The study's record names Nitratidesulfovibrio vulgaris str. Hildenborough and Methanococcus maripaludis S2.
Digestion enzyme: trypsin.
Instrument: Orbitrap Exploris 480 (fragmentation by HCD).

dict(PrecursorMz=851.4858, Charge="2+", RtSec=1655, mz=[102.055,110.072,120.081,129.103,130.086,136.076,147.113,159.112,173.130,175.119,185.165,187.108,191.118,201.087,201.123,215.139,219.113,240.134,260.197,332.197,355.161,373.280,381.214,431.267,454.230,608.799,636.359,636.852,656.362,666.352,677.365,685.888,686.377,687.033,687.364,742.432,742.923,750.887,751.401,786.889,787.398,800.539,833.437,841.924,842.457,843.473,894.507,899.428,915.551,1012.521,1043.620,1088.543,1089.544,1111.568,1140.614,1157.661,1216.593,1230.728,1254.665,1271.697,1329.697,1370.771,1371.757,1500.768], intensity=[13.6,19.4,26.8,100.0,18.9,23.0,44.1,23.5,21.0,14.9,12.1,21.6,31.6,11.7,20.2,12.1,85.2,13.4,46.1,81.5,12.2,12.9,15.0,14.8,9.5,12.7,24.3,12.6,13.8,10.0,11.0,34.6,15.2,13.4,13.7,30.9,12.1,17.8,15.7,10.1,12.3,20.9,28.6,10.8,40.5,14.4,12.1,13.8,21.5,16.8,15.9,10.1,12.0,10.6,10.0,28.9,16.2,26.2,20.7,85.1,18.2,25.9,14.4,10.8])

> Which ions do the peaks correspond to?
y1 at 147.113 | y2 at 260.197 | y3 at 373.280 | y7 at 800.539 | y8 at 915.551 | y9 at 1043.620 | y10 at 1157.661 | y11 at 1271.697 | y11(2+) at 636.359 | y12 at 1370.771 | y12(2+) at 685.888 | y13(2+) at 742.432 | b2 at 219.113 | b3 at 332.197 | b4 at 431.267 | b7 at 787.398 | b11 at 1216.593 | b11(2+) at 608.799 | b12 at 1329.697 | y1-18 at 129.103 | y1-17 at 130.086 | y10-17 at 1140.614 | y11-17 at 1254.665 | y12-17(2+) at 677.365 | a2 at 191.118 | E immonium at 102.055 | F immonium at 120.081

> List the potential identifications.
AFLVNNQDGKELILK, 0.99

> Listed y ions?
y1, y2, y3, y7, y8, y9, y10, y11, y12 and y13.

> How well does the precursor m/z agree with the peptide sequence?
m/z (calc) = 851.4803; error = +6.4 ppm.

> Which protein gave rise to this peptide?
Archaeal Rqc2 homolog aRqcH (rqcH, Q6LYG3, Methanococcus maripaludis), residues 28 to 42.

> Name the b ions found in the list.
b2, b3, b4, b7, b11 and b12.